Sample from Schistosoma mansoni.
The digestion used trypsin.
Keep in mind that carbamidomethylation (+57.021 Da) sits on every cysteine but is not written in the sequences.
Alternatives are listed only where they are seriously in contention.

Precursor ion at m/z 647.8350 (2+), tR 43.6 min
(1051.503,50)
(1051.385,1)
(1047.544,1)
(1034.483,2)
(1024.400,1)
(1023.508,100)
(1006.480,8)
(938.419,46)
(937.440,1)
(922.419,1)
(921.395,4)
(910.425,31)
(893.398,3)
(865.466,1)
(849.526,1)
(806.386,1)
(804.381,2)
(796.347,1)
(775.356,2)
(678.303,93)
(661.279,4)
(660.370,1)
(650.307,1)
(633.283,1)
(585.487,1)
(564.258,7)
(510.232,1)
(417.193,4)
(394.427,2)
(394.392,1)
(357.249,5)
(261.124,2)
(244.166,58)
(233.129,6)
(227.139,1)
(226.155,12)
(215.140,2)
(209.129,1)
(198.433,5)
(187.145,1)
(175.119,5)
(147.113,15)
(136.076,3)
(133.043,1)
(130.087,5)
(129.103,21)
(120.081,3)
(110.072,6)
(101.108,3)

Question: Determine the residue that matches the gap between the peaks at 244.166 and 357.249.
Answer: They sit 113.083 apart, and that matches leucine or isoleucine (L/I) (residue mass 113.084).

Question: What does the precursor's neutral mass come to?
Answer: 1293.655 Da, obtained as 2 × (m/z − 1.00728).

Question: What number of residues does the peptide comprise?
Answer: Number of residues: 10.

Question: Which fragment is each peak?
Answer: 101.108: K immonium; 120.081: F immonium; 129.103: y1-18; 130.087: y1-17; 136.076: Y immonium; 147.113: y1; 226.155: y2-18; 227.139: y2-17; 233.129: int(PY-28); 244.166: y2; 261.124: int(PY); 357.249: y3; 417.193: b3; 564.258: b4; 650.307: a5; 661.279: b5-17; 678.303: b5; 775.356: b6; 910.425: a7; 921.395: b7-17; 938.419: b7; 1023.508: a8; 1034.483: b8-17; 1051.503: b8

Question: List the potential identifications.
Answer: RMEFNPYLPK
Confidence: confident

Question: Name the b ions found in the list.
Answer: b3, b4, b5, b6, b7 and b8.

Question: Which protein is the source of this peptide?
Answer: Calpain (P27730), residues 56 to 65; number of other genes with the same peptide: 1.

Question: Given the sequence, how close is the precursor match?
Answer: Calculated m/z 647.8343 implies an error of +1.1 ppm.